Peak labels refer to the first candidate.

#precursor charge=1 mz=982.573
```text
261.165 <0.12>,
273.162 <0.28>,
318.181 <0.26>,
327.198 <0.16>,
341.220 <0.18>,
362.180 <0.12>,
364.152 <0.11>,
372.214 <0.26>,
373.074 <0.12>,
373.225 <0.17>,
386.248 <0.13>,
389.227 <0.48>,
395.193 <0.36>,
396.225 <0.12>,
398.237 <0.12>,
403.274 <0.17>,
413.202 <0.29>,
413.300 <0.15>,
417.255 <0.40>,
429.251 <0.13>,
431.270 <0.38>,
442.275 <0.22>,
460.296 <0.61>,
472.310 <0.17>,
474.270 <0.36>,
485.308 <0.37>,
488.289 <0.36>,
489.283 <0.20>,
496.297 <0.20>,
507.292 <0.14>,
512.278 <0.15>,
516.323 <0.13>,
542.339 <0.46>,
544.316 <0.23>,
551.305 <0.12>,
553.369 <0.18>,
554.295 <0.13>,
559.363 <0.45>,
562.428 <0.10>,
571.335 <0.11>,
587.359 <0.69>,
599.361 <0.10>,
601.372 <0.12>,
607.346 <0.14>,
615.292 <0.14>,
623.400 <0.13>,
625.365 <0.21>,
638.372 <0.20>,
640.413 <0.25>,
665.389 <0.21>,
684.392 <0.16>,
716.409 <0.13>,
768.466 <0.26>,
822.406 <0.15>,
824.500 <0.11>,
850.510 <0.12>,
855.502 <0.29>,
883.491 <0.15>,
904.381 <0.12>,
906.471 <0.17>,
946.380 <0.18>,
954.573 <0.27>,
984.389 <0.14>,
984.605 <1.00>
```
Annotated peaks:
b3+ 318.181
y3+ 396.225
a4+ 403.274
b4+ 431.270
a5+ 460.296
b5+ 488.289
a6+ 559.363
b6+ 587.359
y6+ 665.389
y8+ 883.491
First choice: VAFLGVITY (90%)
PTMs: none; Elemental formula: C49H75N9O12; Intensity explained: 23%; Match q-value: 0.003; Protein: Platelet-activating factor receptor (PTAFR, P25105); Organism: Homo sapiens; Residues whose order the peaks leave open: A2-F3, I7-Y9

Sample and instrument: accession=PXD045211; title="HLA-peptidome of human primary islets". Sample origin: Homo sapiens. Sample details: material: pancreatic islets; clinical group: non-diabetic donor; treatment: none (untreated); extract: HLA class I-bound peptides (W6/32 immunoprecipitation). The samples were not digested with a protease. The instrument was timsTOF SCP.